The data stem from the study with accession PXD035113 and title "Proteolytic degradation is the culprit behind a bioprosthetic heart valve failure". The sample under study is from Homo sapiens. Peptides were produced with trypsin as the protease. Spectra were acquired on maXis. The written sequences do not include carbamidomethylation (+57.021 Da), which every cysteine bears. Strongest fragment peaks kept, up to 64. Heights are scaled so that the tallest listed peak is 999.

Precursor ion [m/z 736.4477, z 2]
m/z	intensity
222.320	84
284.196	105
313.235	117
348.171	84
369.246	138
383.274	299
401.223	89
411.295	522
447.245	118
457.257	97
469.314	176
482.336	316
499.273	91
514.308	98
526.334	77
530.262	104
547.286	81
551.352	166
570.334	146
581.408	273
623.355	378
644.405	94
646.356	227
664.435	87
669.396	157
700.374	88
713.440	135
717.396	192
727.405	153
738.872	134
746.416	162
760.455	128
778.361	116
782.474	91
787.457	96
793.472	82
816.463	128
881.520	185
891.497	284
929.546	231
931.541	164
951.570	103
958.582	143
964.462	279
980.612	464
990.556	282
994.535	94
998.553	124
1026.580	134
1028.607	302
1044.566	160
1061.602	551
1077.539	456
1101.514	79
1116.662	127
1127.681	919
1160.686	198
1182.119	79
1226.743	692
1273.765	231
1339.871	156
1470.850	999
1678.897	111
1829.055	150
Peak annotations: int. LVA (284.196), b4 (411.295), b5 (482.336), b6 (581.408), y8 (891.497), b10 (980.612), y9 (990.556), y10-NH3 (1044.566), y10 (1061.602), b11 (1127.681), y11 (1160.686), b12 (1226.743), y12 (1273.765)
Top hit: VVLVAVDKGVFVLN - 99%
Theoretical neutral mass: 1470.8810 Da; Matched intensity: 37%; Bonds covered: 8 of 13; From protein: Complement C3 (C3, P01024); Location: 593-606; Organism: Homo sapiens; Measured neutral mass: 1470.881 Da; Termini: one end was not made by the enzyme